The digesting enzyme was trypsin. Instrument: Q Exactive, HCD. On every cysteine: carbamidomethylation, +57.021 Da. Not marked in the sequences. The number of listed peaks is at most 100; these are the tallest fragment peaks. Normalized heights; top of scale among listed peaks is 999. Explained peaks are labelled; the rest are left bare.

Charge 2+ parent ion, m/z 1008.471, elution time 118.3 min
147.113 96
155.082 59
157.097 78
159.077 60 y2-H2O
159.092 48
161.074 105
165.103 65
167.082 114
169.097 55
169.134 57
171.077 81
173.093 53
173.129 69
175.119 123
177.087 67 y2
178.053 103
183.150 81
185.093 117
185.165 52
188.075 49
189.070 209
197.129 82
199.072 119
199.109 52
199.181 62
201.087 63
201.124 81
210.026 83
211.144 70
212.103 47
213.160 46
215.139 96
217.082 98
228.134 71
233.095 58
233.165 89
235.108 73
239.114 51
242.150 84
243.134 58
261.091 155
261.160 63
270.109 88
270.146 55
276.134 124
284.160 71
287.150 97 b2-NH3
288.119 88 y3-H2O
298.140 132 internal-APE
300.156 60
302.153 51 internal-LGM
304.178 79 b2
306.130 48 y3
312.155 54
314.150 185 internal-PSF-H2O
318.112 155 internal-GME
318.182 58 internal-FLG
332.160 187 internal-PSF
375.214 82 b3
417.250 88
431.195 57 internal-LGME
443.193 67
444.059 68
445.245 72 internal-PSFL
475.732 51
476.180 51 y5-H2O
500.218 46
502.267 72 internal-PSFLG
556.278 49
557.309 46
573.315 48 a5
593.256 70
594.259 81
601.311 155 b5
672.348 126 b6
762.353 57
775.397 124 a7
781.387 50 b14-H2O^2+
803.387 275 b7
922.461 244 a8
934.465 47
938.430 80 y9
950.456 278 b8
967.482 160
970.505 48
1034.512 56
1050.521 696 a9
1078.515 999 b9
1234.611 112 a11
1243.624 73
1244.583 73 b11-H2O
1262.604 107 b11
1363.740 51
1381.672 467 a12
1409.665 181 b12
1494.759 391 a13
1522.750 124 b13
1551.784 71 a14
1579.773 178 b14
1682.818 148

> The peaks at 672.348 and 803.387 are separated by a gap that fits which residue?
Gap 131.039: methionine (M), residue mass 131.040.

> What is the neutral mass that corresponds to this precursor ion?
Using (m/z − 1.00728) × 2, the mass is 2014.927 Da.

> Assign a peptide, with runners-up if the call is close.
FRAPEAMFQPSFLGMESA
Certainty: secure

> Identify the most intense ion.
m/z 1078.515 is assigned as b9, that is, the first 9 residues (FRAPEAMFQ), charge 1+.